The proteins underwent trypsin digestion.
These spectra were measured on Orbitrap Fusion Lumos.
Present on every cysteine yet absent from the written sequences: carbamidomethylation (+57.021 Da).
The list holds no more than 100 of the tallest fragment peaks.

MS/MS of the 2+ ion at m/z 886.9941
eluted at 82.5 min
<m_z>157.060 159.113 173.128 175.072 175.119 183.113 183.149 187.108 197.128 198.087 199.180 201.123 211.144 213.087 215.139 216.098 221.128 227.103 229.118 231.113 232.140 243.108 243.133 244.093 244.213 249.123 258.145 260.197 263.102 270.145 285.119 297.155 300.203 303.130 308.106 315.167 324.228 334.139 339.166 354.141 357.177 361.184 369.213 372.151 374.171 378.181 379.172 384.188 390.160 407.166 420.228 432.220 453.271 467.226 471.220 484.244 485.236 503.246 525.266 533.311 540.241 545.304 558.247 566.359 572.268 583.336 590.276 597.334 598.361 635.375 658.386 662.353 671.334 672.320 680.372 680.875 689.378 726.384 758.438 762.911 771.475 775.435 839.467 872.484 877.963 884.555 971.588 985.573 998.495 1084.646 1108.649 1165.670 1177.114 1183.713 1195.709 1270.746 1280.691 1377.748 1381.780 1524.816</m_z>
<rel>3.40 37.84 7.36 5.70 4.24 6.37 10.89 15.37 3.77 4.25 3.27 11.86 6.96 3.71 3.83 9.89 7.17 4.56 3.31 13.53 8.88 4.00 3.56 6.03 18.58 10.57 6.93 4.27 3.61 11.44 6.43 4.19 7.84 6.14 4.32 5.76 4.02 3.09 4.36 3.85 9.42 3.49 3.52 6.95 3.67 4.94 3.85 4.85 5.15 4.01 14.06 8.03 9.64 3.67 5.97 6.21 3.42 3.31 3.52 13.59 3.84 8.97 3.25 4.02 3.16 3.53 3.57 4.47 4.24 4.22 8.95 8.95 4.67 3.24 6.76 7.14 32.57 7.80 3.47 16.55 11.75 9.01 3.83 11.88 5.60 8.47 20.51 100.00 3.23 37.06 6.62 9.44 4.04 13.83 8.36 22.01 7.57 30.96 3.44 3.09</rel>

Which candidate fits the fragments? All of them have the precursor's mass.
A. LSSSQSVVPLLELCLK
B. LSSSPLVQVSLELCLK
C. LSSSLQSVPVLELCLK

Best fit: A

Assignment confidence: 0.99
Explained peaks:
173.13  a(2)
183.11  b(2)-18
201.12  b(2)
260.20  y(2)
270.15  b(3)-18
285.12  internal SSQ-18
297.16  internal QSV-18
303.13  internal SSQ
315.17  internal QSV
324.23  internal PLL
357.18  b(4)-18
390.16  internal SSSQ
420.23  y(3)
453.27  internal PLLE
485.24  b(5)-18
503.25  b(5)
533.31  y(4)
572.27  b(6)-18
590.28  b(6)
662.35  y(5)
671.33  b(7)-18
672.32  b(7)-17
726.38  internal PLLELC
775.44  y(6)
985.57  y(8)
1084.65  y(9)
1183.71  y(10)
1270.75  y(11)
1381.78  y(12)-17
Likely co-fragmented peptide: FTFPDGHSILLLAEGR, 2+, precursor 886.97. Ions: y(1) 175.12, y(2) 232.14, b(2) 249.12, y(3) 361.18, y(4) 432.22, y(5) 545.30, y(6) 658.39, y(7) 771.48, y(8) 884.56, y(9) 971.59, y(10) 1108.65, y(11) 1165.67, y(12) 1280.69, y(13) 1377.75, y(14) 1524.82